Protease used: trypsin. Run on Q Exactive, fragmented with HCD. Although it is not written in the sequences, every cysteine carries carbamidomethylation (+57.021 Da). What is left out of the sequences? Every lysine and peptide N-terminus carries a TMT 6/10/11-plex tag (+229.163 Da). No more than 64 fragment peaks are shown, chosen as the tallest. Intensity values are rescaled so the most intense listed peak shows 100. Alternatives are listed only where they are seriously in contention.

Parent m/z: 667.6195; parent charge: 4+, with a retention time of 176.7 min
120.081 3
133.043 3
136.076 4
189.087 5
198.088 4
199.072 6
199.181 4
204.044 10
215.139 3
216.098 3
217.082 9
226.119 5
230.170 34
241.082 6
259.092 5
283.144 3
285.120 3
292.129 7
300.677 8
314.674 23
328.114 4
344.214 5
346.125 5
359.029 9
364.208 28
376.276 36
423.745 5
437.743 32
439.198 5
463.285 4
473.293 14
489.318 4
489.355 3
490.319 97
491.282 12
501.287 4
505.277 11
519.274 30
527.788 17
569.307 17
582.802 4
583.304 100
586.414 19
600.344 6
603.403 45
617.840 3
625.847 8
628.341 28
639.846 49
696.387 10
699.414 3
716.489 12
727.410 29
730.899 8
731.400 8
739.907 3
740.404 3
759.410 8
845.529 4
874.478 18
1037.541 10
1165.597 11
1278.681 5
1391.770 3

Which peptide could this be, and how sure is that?
1) NFHVFYQLLSGASEELLNK: 0.99

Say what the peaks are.
  120.08 F immonium
  136.08 Y immonium
  189.09 internal-SE-CO
  198.09 internal-SGA-H2O
  199.07 internal-SE-H2O
  216.10 internal-SGA
  217.08 internal-SE
  230.17 whole tag
  241.08 internal-EE-H2O
  259.09 internal-EE
  292.13 internal-YQ
  314.67 b3^2
  328.11 internal-SEE-H2O
  344.21 b1
  346.13 internal-SEE
  364.21 b4^2
  376.28 y1
  437.74 b5^2
  439.20 internal-FYQ
  463.29 a2
  473.29 y2-NH3
  490.32 y2
  491.28 b2
  519.27 b6^2
  583.30 b7^2
  600.34 a3
  603.40 y3
  628.34 b3
  639.85 b8^2
  696.39 b9^2
  699.41 a4
  716.49 y4
  727.41 b4
  730.90 b10-H2O^2
  731.40 b10-H2O^2 isotope
  739.91 b10^2
  740.40 b10^2 isotope
  759.41 b11-H2O^2
  845.53 y5
  874.48 b5
  1037.54 b6
  1165.60 b7
  1278.68 b8
  1391.77 b9

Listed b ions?
b1, b2, b3, b4, b5, b6, b7, b8, b9 and b10.